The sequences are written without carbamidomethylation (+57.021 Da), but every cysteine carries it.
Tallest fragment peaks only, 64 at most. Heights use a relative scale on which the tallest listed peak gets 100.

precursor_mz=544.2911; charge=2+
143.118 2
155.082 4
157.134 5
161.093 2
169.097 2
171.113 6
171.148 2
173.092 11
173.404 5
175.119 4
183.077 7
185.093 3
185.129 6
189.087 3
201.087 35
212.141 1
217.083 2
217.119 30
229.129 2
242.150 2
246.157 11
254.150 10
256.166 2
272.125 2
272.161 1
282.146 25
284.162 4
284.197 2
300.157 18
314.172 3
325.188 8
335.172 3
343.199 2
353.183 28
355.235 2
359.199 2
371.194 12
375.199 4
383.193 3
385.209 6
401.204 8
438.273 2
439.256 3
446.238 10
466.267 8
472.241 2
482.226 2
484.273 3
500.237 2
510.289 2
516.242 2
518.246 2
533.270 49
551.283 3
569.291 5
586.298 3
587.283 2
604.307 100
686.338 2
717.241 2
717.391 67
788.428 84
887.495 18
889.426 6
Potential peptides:
* EAVALASAEAR, almost certain, 99%
Calculated monoisotopic mass: 1086.5669 Da | Precursor error: +0.7 ppm | Intensity explained: 80% | From protein: UDP-N-acetylmuramoylalanine--D-glutamate ligase (murD, A0A0D8FU34) | Residues: 385-395 | Stretches of unproven order: E1-A2
Fragment annotation: 143.118 [internal AV-28]; 157.134 [internal AL-28]; 171.113 [internal AV]; 173.092 [a2]; 175.119 [y1]; 183.077 [b2-18]; 185.129 [internal AL]; 201.087 [b2]; 229.129 [y2-17]; 242.150 [internal AVA]; 246.157 [y2]; 256.166 [internal ALA]; 272.125 [internal AEA]; 272.161 [a3]; 282.146 [b3-18]; 284.197 [internal VAL]; 300.157 [b3]; 343.199 [a4]; 353.183 [b4-18]; 355.235 [internal AVAL]; 359.199 [y7(2+)]; 371.194 [b4]; 375.199 [y3]; 446.238 [y4]; 466.267 [b5-18]; 484.273 [b5]; 516.242 [y5-17]; 533.270 [y5]; 586.298 [y6-18]; 587.283 [y6-17]; 604.307 [y6]; 717.391 [y7]; 788.428 [y8]; 887.495 [y9]

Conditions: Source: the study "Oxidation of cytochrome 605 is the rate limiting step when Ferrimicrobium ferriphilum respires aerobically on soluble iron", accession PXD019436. The sample is from Ferrimicrobium acidiphilum DSM 19497. Experimental condition: strain: DSM 19497; material: cells. Proteins were proteolysed with trypsin. The mass spectrometer used was Orbitrap Fusion, with HCD as the fragmentation method.